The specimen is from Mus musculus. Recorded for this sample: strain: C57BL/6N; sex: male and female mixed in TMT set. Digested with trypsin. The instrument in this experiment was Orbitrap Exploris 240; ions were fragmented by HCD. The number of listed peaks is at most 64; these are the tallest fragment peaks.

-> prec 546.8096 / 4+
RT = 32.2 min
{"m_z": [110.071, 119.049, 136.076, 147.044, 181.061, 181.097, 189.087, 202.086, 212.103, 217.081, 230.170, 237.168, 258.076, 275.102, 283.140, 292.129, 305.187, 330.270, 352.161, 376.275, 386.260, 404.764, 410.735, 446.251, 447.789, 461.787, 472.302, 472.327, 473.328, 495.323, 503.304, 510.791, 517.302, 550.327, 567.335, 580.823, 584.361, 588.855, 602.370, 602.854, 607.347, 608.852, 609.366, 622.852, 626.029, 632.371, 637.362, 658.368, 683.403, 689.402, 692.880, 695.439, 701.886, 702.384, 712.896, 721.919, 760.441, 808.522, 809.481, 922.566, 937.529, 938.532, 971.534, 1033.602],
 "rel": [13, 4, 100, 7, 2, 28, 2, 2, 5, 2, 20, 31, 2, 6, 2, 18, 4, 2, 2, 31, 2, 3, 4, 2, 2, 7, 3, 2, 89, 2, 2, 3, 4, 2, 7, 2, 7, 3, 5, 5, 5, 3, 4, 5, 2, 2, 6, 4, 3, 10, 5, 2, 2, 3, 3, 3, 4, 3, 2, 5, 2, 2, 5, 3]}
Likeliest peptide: YQLSIHK[TMT6plex]NPNASEPK[TMT6plex] (prob. 99%)
Mods: a TMT 6/10/11-plex tag on K7 and a TMT 6/10/11-plex tag on K15
Molecular formula: C92[13C]8H160N24[15N]2O28
Theoretical neutral mass: 2183.2104 Da
Mass error: -0.5 ppm
Share of listed intensity explained: 72%
Bonds covered: 9 of 14
Source protein: Sodium/potassium-transporting ATPase subunit alpha-1 (Atp1a1, Q8VDN2)
Protein positions: 488-502
Observed mass: 2183.209 Da
Annotated peaks: 136.08: immonium Y, 473.33: y2, 376.28: y1, 237.17: y2²⁺, 230.17: intact tag, 292.13: b2, 110.07: immonium H, 689.40: y4, 584.36: y3-H2O, 275.10: b2-NH3, 212.10: int NP, 971.53: y7, 602.37: y3, 607.35: b8²⁺, 760.44: y5, 609.37: int HK[TMT6plex]N, 683.40: int K[TMT6plex]NPN, 721.92: y9²⁺, 712.90: b10²⁺, 283.14: int PNA, 495.32: int HK[TMT6plex], 938.53: y13-NH3²⁺, 695.44: int SIHK[TMT6plex], 189.09: int SE-CO, 217.08: int SE, 550.33: b7²⁺